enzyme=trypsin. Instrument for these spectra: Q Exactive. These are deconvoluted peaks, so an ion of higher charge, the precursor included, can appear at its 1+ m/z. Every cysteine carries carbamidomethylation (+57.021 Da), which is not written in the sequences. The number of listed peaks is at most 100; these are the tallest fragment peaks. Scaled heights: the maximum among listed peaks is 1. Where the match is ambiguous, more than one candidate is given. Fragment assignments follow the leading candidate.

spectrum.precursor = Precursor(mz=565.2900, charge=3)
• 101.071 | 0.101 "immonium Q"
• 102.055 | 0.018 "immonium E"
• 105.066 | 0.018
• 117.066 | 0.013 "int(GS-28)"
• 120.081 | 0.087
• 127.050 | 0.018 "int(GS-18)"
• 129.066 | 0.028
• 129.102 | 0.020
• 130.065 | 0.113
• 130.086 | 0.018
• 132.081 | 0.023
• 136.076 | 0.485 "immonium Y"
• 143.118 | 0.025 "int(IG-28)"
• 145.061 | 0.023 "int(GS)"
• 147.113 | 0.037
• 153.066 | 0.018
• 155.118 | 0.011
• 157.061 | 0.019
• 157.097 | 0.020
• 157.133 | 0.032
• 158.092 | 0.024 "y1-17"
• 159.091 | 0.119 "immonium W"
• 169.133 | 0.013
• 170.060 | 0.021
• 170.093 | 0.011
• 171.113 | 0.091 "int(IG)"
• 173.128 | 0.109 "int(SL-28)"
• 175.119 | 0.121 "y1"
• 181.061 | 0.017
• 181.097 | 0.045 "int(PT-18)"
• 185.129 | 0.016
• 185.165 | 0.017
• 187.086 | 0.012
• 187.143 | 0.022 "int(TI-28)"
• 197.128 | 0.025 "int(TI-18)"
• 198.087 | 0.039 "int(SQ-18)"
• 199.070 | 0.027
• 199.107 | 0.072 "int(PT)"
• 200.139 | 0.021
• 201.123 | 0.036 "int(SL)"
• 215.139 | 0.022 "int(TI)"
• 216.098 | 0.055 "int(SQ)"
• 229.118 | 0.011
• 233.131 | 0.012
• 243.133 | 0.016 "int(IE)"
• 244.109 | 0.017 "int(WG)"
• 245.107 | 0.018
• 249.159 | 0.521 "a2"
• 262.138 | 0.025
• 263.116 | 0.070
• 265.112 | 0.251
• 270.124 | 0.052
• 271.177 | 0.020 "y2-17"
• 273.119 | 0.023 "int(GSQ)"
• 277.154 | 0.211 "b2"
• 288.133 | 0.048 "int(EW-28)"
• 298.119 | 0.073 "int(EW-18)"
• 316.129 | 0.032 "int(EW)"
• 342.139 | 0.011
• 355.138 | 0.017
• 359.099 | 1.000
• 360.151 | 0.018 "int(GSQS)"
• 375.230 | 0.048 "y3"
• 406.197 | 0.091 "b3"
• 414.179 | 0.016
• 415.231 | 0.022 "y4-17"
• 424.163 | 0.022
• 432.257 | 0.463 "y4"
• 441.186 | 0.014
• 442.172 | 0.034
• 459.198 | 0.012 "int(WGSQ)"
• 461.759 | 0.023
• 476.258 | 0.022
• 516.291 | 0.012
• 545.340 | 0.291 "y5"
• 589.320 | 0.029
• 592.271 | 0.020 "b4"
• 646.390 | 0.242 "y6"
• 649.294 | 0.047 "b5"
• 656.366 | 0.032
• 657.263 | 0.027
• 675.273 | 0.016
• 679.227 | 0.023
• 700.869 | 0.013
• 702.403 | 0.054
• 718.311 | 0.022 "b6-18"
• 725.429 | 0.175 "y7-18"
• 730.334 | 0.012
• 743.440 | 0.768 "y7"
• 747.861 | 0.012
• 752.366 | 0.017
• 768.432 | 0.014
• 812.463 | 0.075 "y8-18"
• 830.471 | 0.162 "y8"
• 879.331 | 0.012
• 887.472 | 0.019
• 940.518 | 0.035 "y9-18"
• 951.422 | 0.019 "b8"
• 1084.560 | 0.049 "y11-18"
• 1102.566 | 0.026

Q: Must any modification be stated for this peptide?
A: No, nothing to report.

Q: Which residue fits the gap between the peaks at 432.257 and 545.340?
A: Measured gap 113.083 versus residue mass 113.084: a match to leucine or isoleucine (L/I).

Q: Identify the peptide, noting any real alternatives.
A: YIEWGSQSPTIGSLR 99%